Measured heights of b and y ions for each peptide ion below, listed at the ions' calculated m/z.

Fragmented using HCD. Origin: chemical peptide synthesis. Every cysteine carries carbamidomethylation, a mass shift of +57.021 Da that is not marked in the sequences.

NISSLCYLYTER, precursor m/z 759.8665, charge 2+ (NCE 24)
175.12   3% y1
228.13   44% b2
304.16   3% y2
315.17   8% b3
402.20   3% b4
405.21   12% y3
502.73   2% y7++
515.28   2% b5
559.27   3% y8++
568.27   20% y4
602.79   1% y9++
646.30   5% y10++
675.31   2% b6
681.36   12% y5
702.85   2% y11++
838.38   2% b7
844.42   19% y6
951.46   3% b8
1004.45   42% y7
1114.52   1% b9
1117.53   15% y8
1204.57   27% y9
1215.57   1% b10
1291.60   100% y10
1404.68   1% y11

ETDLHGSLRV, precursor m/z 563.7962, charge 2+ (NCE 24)
118.09   1% y1
231.10   5% b2
274.19   5% y2
334.70   34% y6++
346.12   29% b3
387.27   3% y3
391.24   40% y7++
448.75   29% y8++
459.21   11% b4
474.30   10% y4
499.27   31% y9++
505.26   42% b9++
531.32   100% y5
596.27   47% b5
653.29   6% b6
668.38   87% y6
740.32   3% b7
781.47   11% y7
853.41   3% b8
896.49   16% y8
997.54   2% y9

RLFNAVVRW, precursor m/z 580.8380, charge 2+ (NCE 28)
205.10   40% y1
361.20   5% y2
478.79   100% b8++
531.30   6% b4
559.34   8% y4
602.34   18% b5
630.37   7% y5
701.41   36% b6
800.48   35% b7
891.48   14% y7
1004.57   26% y8

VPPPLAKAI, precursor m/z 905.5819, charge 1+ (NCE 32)
197.13   25% b2
294.18   10% b3
331.23   6% y3
391.23   2% b4
402.27   4% y4
504.32   6% b5
575.36   20% b6
612.41   9% y6
703.45   16% b7
709.46   100% y7
774.49   15% b8
806.51   87% y8

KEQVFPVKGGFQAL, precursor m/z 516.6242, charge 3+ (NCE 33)
132.10   100% y1
203.14   43% y2
258.14   7% b2
316.67   2% b5++
365.20   1% b6++
386.20   10% b3
458.77   1% y9++
485.27   43% b4
535.80   4% b10++
581.83   1% y11++
609.34   8% b11++
632.34   40% b5
673.37   5% b12++
708.89   5% b13++
710.39   3% y13++
720.40   2% y7
729.39   2% b6
819.47   1% y8
828.46   14% b7
916.53   3% y9
956.56   1% b8
1217.67   1% b11

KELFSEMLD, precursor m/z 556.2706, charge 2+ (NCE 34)
134.04   70% y1
247.13   97% y2
258.14   12% b2
367.69   1% b6++
371.23   17% b3
378.17   7% y3
433.21   3% b7++
489.75   1% b8++
518.30   15% b4
734.37   80% b6
865.41   100% b7
978.50   7% b8

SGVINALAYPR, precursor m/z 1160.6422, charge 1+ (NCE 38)
145.06   3% b2
175.12   34% y1
244.13   100% b3
272.17   71% y2
357.21   25% b4
435.24   20% y3
471.26   20% b5
506.27   23% y4
542.29   90% b6
619.36   11% y5
655.38   15% b7
690.39   15% y6
726.41   11% b8
804.44   6% y7
889.48   2% b9
917.52   3% y8
1073.61   2% y10